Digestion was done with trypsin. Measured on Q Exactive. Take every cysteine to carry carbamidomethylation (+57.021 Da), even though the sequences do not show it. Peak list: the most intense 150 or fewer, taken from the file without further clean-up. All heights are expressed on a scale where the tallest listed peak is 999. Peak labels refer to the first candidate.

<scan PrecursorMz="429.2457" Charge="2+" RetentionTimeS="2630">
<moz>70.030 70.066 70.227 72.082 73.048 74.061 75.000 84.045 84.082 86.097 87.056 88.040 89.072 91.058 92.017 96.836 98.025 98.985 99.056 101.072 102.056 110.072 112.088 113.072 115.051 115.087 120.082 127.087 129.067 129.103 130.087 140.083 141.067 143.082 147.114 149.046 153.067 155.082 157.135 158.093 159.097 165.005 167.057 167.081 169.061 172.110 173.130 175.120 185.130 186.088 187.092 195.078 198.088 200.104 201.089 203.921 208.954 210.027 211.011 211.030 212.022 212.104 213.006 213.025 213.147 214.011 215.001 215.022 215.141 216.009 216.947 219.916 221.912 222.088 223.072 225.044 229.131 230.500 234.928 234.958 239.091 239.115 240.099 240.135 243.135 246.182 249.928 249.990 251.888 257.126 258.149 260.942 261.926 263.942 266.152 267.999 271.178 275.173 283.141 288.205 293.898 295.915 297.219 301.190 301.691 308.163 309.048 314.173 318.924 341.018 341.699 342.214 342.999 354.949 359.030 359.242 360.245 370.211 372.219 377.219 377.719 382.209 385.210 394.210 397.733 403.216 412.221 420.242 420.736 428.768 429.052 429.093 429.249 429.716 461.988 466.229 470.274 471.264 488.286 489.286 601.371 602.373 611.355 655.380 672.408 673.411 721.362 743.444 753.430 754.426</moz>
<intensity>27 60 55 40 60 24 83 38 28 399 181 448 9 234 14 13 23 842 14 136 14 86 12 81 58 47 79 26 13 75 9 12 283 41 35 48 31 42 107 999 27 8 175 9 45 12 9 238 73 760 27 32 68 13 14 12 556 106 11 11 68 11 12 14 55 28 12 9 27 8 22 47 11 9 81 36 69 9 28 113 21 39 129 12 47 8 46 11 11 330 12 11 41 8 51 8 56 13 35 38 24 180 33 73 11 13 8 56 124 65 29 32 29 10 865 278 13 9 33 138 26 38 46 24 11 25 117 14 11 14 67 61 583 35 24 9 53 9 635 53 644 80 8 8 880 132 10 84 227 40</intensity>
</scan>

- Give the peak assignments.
  175.120 y1; 288.205 y2; 359.242 y3; 488.286 y4; 601.371 y5; 301.190 y5++; 672.408 y6; 743.444 y7; 186.088 b2; 257.126 b3; 370.211 b4; 271.178 y2-NH3; 342.214 y3-NH3; 470.274 y4-H2O; 655.380 y6-NH3; 169.061 b2-NH3; 239.115 b3-H2O; 240.099 b3-NH3; 87.056 a1; 158.093 a2; 229.131 a3; 420.242 precursor-H2O++; 420.736 precursor-NH3++; 429.249 precursor++; 115.087 internal-AA-CO; 143.082 internal-AA; 157.135 internal-AI-CO; 185.130 internal-AI; 201.089 internal-EA; 215.141 internal-IE-CO; 243.135 internal-IE; 314.173 internal-AIE; 385.210 internal-AAIE; 84.045 imm. E-H2O; 86.097 imm. L/I; 102.056 imm. E; 112.088 imm. R-NH3; 159.097 a2 13C; 187.092 b2 13C; 301.691 y5++ 13C; 360.245 y3 13C; 489.286 y4 13C; 602.373 y5 13C; 673.411 y6 13C

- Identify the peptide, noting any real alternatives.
  NAAIEAIR 99%

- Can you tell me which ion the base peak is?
  m/z 158.093, ion a2, the first 2 residues (NA), charge 1+, minus CO.